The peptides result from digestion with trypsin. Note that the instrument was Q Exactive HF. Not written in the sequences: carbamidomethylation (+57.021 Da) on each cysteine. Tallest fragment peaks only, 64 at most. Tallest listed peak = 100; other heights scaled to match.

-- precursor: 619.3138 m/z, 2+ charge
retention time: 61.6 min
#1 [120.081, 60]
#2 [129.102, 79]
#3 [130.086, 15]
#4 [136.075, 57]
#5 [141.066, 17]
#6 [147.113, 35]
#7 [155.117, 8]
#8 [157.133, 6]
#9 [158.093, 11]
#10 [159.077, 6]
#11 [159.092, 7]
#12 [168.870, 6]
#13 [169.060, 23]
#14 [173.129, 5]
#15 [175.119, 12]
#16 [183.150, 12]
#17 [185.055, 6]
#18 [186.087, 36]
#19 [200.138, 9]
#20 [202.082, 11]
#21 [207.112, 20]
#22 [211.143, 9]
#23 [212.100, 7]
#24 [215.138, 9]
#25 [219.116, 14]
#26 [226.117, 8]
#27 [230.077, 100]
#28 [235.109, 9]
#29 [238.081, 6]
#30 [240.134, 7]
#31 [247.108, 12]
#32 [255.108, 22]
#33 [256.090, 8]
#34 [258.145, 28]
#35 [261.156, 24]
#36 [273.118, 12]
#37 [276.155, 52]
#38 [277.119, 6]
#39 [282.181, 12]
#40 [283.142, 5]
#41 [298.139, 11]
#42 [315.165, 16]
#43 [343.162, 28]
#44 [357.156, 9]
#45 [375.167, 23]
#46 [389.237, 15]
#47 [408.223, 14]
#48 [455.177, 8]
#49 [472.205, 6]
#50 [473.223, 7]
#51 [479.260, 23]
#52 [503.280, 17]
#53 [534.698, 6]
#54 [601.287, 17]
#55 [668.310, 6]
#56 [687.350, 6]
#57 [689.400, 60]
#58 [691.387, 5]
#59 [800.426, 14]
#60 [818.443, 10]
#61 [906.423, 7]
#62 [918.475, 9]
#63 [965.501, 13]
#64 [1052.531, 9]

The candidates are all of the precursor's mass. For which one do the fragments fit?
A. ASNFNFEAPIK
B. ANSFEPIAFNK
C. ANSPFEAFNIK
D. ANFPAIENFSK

Best fit: B

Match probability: 99%
Ions assigned:
y1	147.113
y2	261.156
y3	408.223
y4	479.260
y6	689.400
y7	818.443
y8	965.501
y9	1052.531
b2	186.087
b3	273.118
y1-18	129.102
y1-17	130.086
y7-18	800.426
b2-17	169.060
b3-18	255.108
b3-17	256.090
a2	158.093
internal PIA	282.181
immonium F	120.081